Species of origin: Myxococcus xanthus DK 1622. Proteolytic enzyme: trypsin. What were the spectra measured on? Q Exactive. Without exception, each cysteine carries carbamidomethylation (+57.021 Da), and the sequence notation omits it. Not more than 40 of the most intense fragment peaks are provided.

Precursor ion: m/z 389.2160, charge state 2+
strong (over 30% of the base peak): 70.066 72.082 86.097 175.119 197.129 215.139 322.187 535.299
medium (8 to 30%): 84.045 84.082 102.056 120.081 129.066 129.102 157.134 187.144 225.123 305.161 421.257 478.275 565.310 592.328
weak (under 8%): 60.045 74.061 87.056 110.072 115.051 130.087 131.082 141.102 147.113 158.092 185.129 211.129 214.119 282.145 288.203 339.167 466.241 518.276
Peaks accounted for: {"y1 +R": 175.119, "y2 +F": 322.187, "y3 +V": 421.257, "y4 +G": 478.275, "y5 +G": 535.299, "y1-NH3": 158.092, "y2-NH3": 305.161, "y5-NH3": 518.276, "b2-H2O": 225.123, "b3-H2O": 282.145, "b4-H2O": 339.167, "a1": 102.056, "a2": 215.139, "int(GG-CO)": 87.056, "int(GG)": 115.051, "int(GGV)": 214.119, "imm(V)": 72.082, "imm(E-H2O)": 84.045, "imm(L/I)": 86.097, "imm(F)": 120.081}
Candidate: EIGGVFR
Estimated confidence: 99%
Chemical formula: C35H56N10O10 | Matched intensity: 62% | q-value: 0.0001